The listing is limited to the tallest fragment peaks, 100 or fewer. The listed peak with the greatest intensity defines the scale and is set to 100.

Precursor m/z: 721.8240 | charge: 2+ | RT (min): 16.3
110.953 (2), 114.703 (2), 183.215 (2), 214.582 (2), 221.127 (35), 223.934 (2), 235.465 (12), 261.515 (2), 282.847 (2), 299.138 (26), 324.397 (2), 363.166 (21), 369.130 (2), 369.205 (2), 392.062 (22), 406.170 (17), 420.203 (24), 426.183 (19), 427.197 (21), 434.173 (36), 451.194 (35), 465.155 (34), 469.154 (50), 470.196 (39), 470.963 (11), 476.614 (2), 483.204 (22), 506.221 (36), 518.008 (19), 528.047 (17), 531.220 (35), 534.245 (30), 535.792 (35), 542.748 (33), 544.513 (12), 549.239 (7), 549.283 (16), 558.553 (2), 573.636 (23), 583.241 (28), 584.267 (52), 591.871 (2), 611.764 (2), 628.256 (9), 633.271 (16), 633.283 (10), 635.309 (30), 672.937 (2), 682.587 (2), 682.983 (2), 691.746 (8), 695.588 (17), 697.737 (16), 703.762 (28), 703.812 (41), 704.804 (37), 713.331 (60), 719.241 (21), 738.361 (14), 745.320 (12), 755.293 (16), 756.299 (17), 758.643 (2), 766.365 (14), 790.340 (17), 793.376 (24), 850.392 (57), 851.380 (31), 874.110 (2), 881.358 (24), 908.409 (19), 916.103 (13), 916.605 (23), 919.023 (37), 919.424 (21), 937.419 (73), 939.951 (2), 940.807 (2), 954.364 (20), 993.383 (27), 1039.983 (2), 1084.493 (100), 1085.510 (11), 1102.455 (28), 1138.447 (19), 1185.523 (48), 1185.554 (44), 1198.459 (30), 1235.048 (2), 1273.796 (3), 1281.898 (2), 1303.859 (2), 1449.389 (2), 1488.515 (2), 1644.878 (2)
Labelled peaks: 420.20 [y3 +D[Carbamidomethyl]TK], 635.31 [y5 +SQ], 793.38 [y7 +GT], 850.39 [y8 +G], 937.42 [y9 +S], 1084.49 [y10 +F], 542.75 [y10²⁺], 1185.52 [y11 +T], 506.22 [b4], 919.42 [y9-H2O], 534.25 [y10-NH3²⁺], 584.27 [y11-H2O²⁺], 790.34 [b8-H2O]
Top candidate: EQTFSGGTSQD[Carbamidomethyl]TK
ID confidence: tentative, 45%
Measured neutral mass: 1441.633 Da

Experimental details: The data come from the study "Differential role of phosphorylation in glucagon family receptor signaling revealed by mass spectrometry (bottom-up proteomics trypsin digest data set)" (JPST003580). The sample originates from Homo sapiens. Sample details: strain: FreeStyle 293-F; material: cells; treatment: glucagon (1-29); dose: 1 µM; time: 10 min. enzyme=trypsin.